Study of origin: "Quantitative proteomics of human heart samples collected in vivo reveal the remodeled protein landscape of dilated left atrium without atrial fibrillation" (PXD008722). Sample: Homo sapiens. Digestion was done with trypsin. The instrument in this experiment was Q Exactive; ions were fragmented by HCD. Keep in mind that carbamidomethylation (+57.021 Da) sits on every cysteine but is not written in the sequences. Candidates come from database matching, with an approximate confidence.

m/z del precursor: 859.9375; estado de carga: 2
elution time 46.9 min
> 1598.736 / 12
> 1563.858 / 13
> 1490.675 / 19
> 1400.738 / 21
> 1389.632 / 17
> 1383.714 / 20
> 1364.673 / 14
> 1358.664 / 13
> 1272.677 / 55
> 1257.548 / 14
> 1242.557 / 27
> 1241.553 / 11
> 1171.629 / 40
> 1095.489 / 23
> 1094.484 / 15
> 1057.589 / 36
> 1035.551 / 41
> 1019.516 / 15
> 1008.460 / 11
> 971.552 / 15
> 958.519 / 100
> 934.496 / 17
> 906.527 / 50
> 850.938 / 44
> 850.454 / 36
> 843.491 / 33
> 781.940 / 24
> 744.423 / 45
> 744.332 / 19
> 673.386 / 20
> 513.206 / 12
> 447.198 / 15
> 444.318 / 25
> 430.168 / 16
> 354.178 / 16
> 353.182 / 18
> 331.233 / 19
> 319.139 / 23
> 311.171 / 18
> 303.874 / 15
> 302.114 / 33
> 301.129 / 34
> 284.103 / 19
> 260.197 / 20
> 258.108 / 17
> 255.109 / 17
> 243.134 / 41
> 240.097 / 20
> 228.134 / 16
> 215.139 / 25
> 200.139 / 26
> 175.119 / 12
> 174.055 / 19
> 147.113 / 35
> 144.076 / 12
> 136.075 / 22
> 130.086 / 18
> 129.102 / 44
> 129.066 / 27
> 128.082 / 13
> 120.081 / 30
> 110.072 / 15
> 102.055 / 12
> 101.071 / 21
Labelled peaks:
y1 +K	147.11
y2 +L	260.20
y3 +A	331.23
y4 +L	444.32
y6 +ND	673.39
y7 +A	744.42
y8 +V	843.49
y9 +D	958.52
y10 +V	1057.59
y11 +N	1171.63
y12 +T	1272.68
y13 +Q	1400.74
b2 +QW[+3.9949]	319.14
b3 +Q	447.20
y1-H2O	129.10
y1-NH3	130.09
y13-NH3	1383.71
b2-H2O	301.13
b2-NH3	302.11
b3-NH3	430.17
b6-NH3	744.33
b11-H2O	1257.55
a1	101.07
prec-H2O++	850.94
Putative peptide: QW[+3.9949]QTNVDVANDLALK
ID confidence: 0.90
Close rivals: none in contention
Chemical formula: C74H119N21O26 | Error: -1.8 ppm | Matched intensity: 48% | Bond coverage: 12 of 14 | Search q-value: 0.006 | Protein: Dystrophin (DMD, P11532) | Position in protein: 2632-2646